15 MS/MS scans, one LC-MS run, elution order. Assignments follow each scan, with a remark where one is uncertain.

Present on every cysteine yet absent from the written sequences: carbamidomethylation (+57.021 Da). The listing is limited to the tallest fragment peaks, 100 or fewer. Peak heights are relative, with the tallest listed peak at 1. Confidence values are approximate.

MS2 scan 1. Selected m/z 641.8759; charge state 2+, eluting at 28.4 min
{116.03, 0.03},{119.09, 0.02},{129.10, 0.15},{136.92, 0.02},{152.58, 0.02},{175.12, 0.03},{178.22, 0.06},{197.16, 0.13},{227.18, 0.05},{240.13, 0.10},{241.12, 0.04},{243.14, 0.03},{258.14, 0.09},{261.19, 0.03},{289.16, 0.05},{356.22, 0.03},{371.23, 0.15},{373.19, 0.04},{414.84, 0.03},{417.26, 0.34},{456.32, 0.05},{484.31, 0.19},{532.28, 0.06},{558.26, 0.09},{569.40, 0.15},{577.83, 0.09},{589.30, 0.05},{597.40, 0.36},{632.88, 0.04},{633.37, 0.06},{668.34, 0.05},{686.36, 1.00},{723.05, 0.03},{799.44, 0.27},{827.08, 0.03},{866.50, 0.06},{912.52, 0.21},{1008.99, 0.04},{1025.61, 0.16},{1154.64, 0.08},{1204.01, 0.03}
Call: KELLLPGN[Deamidated]NRK (99%)
Error: -2.5 ppm; Share of listed intensity explained: 81%; Bonds covered: 8 of 10; Source protein: Intercellular adhesion molecule 1 (ICAM1, P05362)
Explained peaks: 129.10 [y1-H2O]; 227.18 [LL internal]; 240.13 [b2-H2O]; 241.12 [b2-NH3]; 243.14 [EL internal]; 258.14 [b2]; 356.22 [ELL internal]; 371.23 [b3]; 417.26 [y3]; 456.32 [a4]; 484.31 [b4]; 532.28 [y4]; 569.40 [a5]; 577.83 [y10 2+]; 589.30 [y5]; 597.40 [b5]; 632.88 [prec-H2O 2+]; 686.36 [y6]; 799.44 [y7]; 912.52 [y8]; 1025.61 [y9]; 1154.64 [y10]

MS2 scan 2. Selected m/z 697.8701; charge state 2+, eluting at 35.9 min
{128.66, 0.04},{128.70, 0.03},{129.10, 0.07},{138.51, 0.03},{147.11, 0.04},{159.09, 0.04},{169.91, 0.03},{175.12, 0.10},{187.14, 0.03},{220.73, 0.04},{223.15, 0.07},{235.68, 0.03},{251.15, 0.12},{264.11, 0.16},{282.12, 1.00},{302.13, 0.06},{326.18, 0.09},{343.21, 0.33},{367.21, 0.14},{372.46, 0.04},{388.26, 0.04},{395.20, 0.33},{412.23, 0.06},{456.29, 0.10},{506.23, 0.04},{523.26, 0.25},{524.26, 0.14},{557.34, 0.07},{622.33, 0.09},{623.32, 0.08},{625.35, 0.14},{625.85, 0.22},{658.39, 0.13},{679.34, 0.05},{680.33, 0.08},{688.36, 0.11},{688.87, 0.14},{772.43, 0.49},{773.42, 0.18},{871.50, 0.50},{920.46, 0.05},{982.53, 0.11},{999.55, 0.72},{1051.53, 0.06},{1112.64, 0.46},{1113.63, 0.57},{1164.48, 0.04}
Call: SGHLQVNTTLPAR isolated at M+1 (90%)
Share of listed intensity explained: 83%; Bonds covered: 10 of 12; Source protein: RPE-retinal G protein-coupled receptor (RGR, P47804)
Explained peaks: 175.12 [y1]; 223.15 [HL-CO internal]; 251.15 [HL internal]; 264.11 [b3-H2O]; 282.12 [b3]; 326.18 [y3-NH3]; 343.21 [y3]; 367.21 [a4]; 395.20 [b4]; 456.29 [y4]; 523.26 [b5]; 557.34 [y5]; 622.33 [b6]; 625.35 [y11 2+]; 625.85 [y11 2+ 13C]; 658.39 [y6]; 688.87 [prec-NH3 2+]; 772.43 [y7]; 871.50 [y8]; 920.46 [b9-H2O]; 982.53 [y9-NH3]; 999.55 [y9]; 1112.64 [y10]; 1113.63 [y10 13C]

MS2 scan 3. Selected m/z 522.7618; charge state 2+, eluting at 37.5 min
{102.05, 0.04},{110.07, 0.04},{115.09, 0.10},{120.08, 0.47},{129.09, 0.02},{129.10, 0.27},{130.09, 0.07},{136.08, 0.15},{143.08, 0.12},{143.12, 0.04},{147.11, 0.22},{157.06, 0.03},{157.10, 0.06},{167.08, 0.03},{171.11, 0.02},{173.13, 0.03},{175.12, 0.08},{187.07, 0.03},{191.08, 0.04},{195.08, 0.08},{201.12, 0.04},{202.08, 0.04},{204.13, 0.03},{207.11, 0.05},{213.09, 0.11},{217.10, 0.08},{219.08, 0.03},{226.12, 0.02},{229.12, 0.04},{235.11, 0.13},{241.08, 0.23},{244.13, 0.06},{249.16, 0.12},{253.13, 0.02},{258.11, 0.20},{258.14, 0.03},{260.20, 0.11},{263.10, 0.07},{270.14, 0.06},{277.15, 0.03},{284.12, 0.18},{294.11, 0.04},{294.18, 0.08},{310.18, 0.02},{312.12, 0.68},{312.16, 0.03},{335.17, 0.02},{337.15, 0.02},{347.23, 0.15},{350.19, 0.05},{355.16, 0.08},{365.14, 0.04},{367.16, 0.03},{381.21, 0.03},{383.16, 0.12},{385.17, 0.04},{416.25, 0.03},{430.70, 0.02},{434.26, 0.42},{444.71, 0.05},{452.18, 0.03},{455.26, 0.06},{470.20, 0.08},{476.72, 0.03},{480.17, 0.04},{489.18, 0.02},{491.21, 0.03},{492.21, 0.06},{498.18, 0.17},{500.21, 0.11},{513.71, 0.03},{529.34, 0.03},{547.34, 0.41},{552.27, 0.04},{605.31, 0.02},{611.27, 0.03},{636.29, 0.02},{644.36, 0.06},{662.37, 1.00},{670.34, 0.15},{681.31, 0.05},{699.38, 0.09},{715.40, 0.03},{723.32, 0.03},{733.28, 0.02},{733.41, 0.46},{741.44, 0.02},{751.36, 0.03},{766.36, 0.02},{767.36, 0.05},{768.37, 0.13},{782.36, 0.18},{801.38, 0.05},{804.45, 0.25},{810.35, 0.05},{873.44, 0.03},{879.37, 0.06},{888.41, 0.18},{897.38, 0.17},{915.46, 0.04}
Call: EE[Dehydrated]AADLSSLK (45%); or E[Dehydrated]EAADLSSLK (45%)
Source protein: Peroxiredoxin-like 2A (PRXL2A, Q9BRX8)
Explained peaks for the leading candidate: 102.05 [a1]; 115.09 [AA-CO internal]; 129.10 [y1-H2O]; 130.09 [y1-NH3]; 143.08 [AA internal]; 147.11 [y1]; 173.13 [LS-CO internal]; 187.07 [AD internal]; 201.12 [LS internal]; 213.09 [a2]; 229.12 [DL internal]; 241.08 [b2]; 258.11 [AAD internal]; 260.20 [y2]; 284.12 [a3]; 294.11 [b3-H2O]; 312.12 [b3]; 347.23 [y3]; 355.16 [a4]; 365.14 [b4-H2O]; 383.16 [b4]; 416.25 [y4-H2O]; 434.26 [y4]; 480.17 [b5-H2O]; 498.18 [b5]; 529.34 [y5-H2O]; 547.34 [y5]; 611.27 [b6]; 644.36 [y6-H2O]; 662.37 [y6]; 715.40 [y7-H2O]; 733.41 [y7]; 804.45 [y8]

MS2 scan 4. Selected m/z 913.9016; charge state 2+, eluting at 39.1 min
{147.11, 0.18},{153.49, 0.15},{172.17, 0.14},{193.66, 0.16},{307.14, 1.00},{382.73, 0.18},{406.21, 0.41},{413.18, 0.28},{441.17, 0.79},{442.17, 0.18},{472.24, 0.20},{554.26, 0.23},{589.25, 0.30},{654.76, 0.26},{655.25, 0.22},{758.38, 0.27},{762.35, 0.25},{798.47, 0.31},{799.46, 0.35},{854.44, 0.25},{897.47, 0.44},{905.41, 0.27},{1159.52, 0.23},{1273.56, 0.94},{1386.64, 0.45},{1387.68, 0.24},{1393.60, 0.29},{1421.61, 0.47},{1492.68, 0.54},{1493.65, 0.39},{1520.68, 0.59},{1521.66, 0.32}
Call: SSEHINEGETAMLVCK, carrying a sodium ion in place of a proton (+21.982 Da) at an undetermined site (90%)
Source protein: Basigin (BSG, P35613)
Explained peaks: 147.11 [y1]; 307.14 [y2]; 406.21 [y3]; 441.17 [b4]; 554.26 [b5]; 589.25 [b11 2+]; 654.76 [b12 2+]; 762.35 [y13 2+]; 905.41 [prec-NH3 2+]; 1159.52 [y10]; 1273.56 [y11]; 1386.64 [y12]; 1421.61 [b13]; 1492.68 [a14]; 1520.68 [b14]

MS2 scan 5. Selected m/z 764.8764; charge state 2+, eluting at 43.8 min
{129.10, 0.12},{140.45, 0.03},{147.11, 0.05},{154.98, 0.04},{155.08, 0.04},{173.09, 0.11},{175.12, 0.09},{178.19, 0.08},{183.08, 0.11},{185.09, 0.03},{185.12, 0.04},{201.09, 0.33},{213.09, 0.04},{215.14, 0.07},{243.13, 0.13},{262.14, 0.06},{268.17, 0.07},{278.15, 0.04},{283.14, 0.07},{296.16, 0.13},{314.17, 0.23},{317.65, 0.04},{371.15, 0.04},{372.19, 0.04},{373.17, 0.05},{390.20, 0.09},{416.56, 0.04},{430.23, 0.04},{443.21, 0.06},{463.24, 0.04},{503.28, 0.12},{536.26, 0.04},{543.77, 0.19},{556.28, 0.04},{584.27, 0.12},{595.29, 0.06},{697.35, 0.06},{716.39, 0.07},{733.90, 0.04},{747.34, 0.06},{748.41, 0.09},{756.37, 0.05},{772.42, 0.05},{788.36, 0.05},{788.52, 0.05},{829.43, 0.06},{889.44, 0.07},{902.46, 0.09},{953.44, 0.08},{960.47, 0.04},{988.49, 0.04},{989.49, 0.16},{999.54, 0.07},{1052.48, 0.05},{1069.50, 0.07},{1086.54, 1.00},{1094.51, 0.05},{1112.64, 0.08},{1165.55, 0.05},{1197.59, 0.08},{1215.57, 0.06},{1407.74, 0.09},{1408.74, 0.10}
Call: EALEPSGENVIQN[Deamidated]K (99%)
Error: -2.2 ppm; Share of listed intensity explained: 62%; Bonds covered: 10 of 13; Source protein: Erlin-1 (ERLIN1, O75477)
Explained peaks: 129.10 [y1-H2O]; 147.11 [y1]; 173.09 [a2]; 183.08 [b2-H2O]; 185.09 [PS internal]; 201.09 [b2]; 215.14 [LE-CO internal]; 243.13 [LE internal]; 262.14 [y2]; 296.16 [b3-H2O]; 314.17 [b3]; 371.15 [EPSG internal]; 372.19 [y3-H2O]; 373.17 [y3-NH3]; 390.20 [y3]; 443.21 [b4]; 503.28 [y4]; 543.77 [y10 2+]; 584.27 [PSGENV internal]; 716.39 [y6]; 756.37 [prec-NH3 2+]; 902.46 [y8]; 989.49 [y9]; 1086.54 [y10]; 1215.57 [y11]

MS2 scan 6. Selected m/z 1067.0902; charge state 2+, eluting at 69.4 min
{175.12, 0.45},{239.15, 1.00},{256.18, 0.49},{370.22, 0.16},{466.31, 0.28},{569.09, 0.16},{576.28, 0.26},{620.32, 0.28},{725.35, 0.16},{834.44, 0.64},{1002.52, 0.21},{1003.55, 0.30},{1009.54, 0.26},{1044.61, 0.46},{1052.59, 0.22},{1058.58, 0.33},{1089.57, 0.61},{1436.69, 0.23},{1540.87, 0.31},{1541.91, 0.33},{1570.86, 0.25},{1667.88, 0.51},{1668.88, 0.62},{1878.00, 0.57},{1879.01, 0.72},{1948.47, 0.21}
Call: VRPLPPAAIESPAVAAPAYSR (90%)
Error: -3.9 ppm; Share of listed intensity explained: 74%; Bonds covered: 7 of 20; Source protein: Heat shock protein beta-1 (HSPB1, P04792)
Explained peaks: 175.12 [y1]; 239.15 [b2-NH3]; 256.18 [b2]; 466.31 [b4]; 576.28 [y5-NH3]; 834.44 [y8]; 1002.52 [y10]; 1044.61 [b10]; 1058.58 [prec-NH3 2+]; 1089.57 [y11]; 1540.87 [b16]; 1667.88 [y17]; 1668.88 [y17 13C]; 1878.00 [y19]; 1879.01 [y19 13C]

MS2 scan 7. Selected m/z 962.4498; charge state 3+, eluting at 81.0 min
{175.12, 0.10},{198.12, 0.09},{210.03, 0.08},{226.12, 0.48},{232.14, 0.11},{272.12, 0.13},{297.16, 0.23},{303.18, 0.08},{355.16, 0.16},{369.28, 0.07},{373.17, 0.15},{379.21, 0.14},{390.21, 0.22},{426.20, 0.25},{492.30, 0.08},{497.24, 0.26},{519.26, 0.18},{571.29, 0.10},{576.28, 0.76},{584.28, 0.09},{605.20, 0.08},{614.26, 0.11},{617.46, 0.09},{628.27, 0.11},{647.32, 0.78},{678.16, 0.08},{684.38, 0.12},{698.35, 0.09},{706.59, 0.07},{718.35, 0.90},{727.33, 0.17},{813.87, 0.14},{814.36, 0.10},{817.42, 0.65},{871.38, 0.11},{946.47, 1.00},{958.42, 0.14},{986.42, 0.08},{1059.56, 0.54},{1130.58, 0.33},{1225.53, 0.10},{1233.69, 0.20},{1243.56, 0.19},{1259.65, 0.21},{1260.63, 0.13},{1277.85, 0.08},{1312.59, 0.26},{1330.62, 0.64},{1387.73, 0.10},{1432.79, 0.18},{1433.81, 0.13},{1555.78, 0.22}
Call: VSGEPQQ[Deamidated]SGDGSLSPQAEAIEVAAGESAGR (50%); or VSGEPQ[Deamidated]QSGDGSLSPQAEAIEVAAGESAGR (45%)
Source protein: Chloride intracellular channel protein 6 (CLIC6, Q96NY7)
Explained peaks for the leading candidate: 175.12 [y1]; 226.12 [b3-H2O]; 232.14 [y2]; 272.12 [AEA internal]; 297.16 [PQA internal]; 303.18 [y3]; 355.16 [b4-H2O]; 373.17 [b4]; 390.21 [y4]; 426.20 [PQAE internal]; 497.24 [PQAEA internal]; 519.26 [y5]; 576.28 [y6]; 647.32 [y7]; 718.35 [y8]; 727.33 [b7]; 814.36 [b8]; 817.42 [y9]; 871.38 [b9]; 946.47 [y10]; 958.42 [a10]; 986.42 [b10]; 1059.56 [y11]; 1130.58 [y12]; 1225.53 [b13-H2O]; 1243.56 [b13]; 1259.65 [y13]; 1312.59 [b14-H2O]; 1555.78 [y16]

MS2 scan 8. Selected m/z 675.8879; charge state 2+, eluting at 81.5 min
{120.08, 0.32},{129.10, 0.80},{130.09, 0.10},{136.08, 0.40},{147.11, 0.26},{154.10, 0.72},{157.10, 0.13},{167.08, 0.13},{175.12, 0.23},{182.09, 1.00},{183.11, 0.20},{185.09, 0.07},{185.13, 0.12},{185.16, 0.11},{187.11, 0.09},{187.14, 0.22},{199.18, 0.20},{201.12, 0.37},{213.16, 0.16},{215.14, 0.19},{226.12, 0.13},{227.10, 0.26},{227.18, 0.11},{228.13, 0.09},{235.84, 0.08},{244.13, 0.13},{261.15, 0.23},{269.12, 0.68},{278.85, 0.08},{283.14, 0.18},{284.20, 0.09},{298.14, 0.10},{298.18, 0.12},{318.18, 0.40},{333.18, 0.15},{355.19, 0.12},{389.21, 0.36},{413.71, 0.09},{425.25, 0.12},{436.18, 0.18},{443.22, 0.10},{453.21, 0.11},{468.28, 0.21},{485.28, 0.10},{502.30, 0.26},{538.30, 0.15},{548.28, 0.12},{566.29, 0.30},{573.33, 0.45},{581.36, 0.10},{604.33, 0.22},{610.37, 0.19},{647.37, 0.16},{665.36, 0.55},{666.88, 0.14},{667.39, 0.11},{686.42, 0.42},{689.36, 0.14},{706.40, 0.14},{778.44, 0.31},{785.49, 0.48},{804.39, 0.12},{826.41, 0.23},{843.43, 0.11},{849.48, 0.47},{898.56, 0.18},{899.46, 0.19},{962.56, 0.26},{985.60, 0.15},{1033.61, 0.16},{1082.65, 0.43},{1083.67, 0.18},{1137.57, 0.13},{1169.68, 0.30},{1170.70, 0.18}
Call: QAS[Dehydrated]PSIVIALAGNK (50%); or something else (50%)
Explained peaks: 129.10 [y1-H2O]; 130.09 [y1-NH3]; 147.11 [y1]; 157.10 [PS-CO internal]; 167.08 [S[Dehydrated]P internal]; 182.09 [b2-H2O]; 183.11 [SI-H2O internal]; 185.09 [PS internal]; 185.13 [IA internal]; 185.16 [IV-CO internal]; 201.12 [SI internal]; 213.16 [IV internal]; 244.13 [y2-NH3]; 261.15 [y2]; 269.12 [b3]; 284.20 [VIA internal]; 298.18 [PSI internal]; 318.18 [y3]; 389.21 [y4]; 436.18 [b5-NH3]; 453.21 [b5]; 485.28 [y5-NH3]; 502.30 [y5]; 538.30 [a6]; 548.28 [b6-H2O]; 566.29 [b6]; 573.33 [y6]; 581.36 [PSIVIA internal]; 665.36 [b7]; 686.42 [y7]; 778.44 [b8]; 785.49 [y8]; 849.48 [b9]; 898.56 [y9]; 962.56 [b10]; 985.60 [y10]; 1033.61 [b11]; 1082.65 [y11]

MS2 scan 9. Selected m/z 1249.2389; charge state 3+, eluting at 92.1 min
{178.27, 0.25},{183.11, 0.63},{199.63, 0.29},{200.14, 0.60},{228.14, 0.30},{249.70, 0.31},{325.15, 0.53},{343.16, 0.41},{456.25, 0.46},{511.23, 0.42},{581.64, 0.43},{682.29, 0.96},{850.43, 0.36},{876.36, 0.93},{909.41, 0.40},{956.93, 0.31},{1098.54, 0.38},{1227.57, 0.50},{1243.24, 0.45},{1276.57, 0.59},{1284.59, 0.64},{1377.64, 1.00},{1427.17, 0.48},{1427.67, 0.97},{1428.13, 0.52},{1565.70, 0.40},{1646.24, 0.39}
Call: QVDLCNYVSVNGATAHPHIENDGT[Dehydrated]VYNIGNCFGK (10%); or QVDLCNYVSVNGAT[Dehydrated]AHPHIENDGTVYNIGNCFGK (10%); or QVDLCNYVSVNGATAHPHIEND[Dehydrated]GTVYNIGNCFGK (10%); or something else (70%)
Explained peaks for the leading candidate: 183.11 [T[Dehydrated]V internal]; 200.14 [a2]; 228.14 [b2]; 325.15 [b3-H2O]; 343.16 [b3]; 456.25 [b4]; 511.23 [y4]; 682.29 [y6]; 876.36 [b7-NH3]; 909.41 [y8]; 1227.57 [y23 2+]; 1243.24 [prec-H2O 3+]; 1284.59 [y24 2+]; 1377.64 [y26 2+]; 1427.17 [y27 2+]; 1427.67 [y27 2+ 13C]; 1565.70 [y29 2+]

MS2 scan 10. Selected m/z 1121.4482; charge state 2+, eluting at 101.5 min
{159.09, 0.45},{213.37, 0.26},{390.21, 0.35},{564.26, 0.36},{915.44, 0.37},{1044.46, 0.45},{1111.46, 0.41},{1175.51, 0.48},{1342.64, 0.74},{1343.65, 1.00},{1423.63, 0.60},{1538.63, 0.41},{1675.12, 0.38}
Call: WDCGGQDTFMENYFTSQR (90%)
Error: -3.3 ppm; Share of listed intensity explained: 50%; Bonds covered: 6 of 17
Explained peaks: 159.09 [W immonium]; 390.21 [y3]; 915.44 [y7]; 1044.46 [y8]; 1175.51 [y9]; 1423.63 [y11]; 1538.63 [y12]

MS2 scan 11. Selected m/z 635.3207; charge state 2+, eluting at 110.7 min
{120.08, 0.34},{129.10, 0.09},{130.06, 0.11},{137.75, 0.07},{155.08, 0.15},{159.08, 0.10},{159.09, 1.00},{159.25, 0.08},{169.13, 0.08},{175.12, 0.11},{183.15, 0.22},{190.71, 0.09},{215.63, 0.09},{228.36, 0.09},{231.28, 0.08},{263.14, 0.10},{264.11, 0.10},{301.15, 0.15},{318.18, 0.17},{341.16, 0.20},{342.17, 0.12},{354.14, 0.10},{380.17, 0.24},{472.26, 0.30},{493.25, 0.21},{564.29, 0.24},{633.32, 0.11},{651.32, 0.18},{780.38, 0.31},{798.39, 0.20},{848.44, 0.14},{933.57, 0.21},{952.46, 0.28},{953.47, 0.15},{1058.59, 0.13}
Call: NQHLASFPGWL (99%)
Error: -2.6 ppm; Share of listed intensity explained: 62%; Bonds covered: 6 of 10; Source protein: FYVE and coiled-coil domain-containing protein 1 (FYCO1, Q9BQS8)
Explained peaks: 120.08 [F immonium]; 155.08 [PG internal]; 159.09 [W immonium]; 318.18 [y2]; 341.16 [PGW internal]; 380.17 [b3]; 472.26 [y4]; 493.25 [b4]; 564.29 [b5]; 633.32 [b6-H2O]; 651.32 [b6]; 780.38 [b7-H2O]; 798.39 [b7]; 952.46 [b9]

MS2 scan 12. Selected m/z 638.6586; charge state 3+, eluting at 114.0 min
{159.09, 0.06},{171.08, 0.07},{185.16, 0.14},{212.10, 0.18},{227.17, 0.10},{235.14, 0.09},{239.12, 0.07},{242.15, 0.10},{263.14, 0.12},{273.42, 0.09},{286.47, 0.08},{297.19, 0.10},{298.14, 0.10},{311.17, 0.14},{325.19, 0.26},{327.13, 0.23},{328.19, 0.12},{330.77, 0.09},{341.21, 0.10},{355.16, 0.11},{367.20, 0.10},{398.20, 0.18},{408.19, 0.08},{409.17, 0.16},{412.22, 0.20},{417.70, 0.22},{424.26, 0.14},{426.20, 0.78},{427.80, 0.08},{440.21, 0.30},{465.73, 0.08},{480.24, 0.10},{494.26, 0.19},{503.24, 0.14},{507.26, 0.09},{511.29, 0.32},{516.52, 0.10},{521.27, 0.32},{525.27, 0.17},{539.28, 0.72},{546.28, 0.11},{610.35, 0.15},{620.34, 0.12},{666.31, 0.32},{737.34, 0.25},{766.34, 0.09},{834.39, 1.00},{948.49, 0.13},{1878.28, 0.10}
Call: VYEQVVTFLPAYACPR isolated at M+1 (90%)
Share of listed intensity explained: 26%; Bonds covered: 5 of 15; Source protein: Long-chain fatty acid transport protein 6 (SLC27A6, Q9Y2P4)
Explained peaks: 235.14 [a2]; 263.14 [b2]; 417.70 [y7 2+]; 465.73 [y8-NH3 2+]; 503.24 [y4]; 666.31 [y5]; 737.34 [y6]; 834.39 [y7]; 948.49 [b8-H2O]

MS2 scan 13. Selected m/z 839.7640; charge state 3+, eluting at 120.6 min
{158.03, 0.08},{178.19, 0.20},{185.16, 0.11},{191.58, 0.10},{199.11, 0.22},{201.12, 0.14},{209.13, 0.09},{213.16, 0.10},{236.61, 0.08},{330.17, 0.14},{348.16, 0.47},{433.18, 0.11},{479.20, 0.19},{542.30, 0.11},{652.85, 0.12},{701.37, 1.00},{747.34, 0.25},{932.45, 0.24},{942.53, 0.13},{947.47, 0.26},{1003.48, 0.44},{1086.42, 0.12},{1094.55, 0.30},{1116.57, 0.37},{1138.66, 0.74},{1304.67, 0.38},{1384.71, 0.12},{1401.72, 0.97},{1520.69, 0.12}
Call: QYASLT[Dehydrated]GTQALPPLFSLGYHQSR (15%); or QYASLTGT[Dehydrated]QALPPLFSLGYHQSR (15%); or something else (70%)
Explained peaks for the leading candidate: 201.12 [SL internal]; 433.18 [b4-NH3]; 542.30 [PPLFS internal]; 652.85 [y11 2+]; 701.37 [y12 2+]; 747.34 [y6]; 932.45 [b9]; 947.47 [y8]; 1003.48 [b10]; 1094.55 [y9]; 1116.57 [b11]; 1304.67 [y11]; 1384.71 [y12-NH3]; 1401.72 [y12]

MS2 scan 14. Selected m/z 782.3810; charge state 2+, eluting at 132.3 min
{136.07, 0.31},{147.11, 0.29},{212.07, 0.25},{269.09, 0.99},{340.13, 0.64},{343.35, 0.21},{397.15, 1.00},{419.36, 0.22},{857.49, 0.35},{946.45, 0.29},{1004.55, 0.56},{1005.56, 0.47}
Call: N[Ammonia-loss]NGAGYFLEHLAFK (35%); or NN[Ammonia-loss]GAGYFLEHLAFK (35%); or something else (30%)
Explained peaks for the leading candidate: 136.07 [Y immonium]; 147.11 [y1]; 212.07 [b2]; 269.09 [b3]; 340.13 [b4]; 397.15 [b5]; 857.49 [y7]; 1004.55 [y8]

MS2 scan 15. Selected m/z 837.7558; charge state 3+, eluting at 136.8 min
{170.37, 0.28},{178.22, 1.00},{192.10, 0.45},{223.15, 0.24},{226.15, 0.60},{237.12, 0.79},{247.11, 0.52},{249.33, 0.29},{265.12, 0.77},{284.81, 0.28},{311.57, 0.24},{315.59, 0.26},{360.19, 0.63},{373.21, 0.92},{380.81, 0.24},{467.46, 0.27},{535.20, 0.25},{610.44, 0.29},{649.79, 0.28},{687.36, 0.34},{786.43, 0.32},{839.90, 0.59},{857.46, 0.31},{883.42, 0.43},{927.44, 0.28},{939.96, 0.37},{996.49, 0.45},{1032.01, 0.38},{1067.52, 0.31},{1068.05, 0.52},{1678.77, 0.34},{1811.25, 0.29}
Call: no peptide assigned

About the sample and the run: The analysed material came from Homo sapiens. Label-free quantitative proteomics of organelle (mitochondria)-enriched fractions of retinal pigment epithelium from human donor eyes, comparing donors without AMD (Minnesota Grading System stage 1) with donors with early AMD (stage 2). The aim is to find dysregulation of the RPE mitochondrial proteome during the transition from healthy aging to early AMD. Sample details: material: retinal pigment epithelium, organelle-enriched fraction; clinical group: no AMD (Minnesota Grading System stage 1). Digestion protease: trypsin. MS/MS acquired on Orbitrap Fusion Lumos.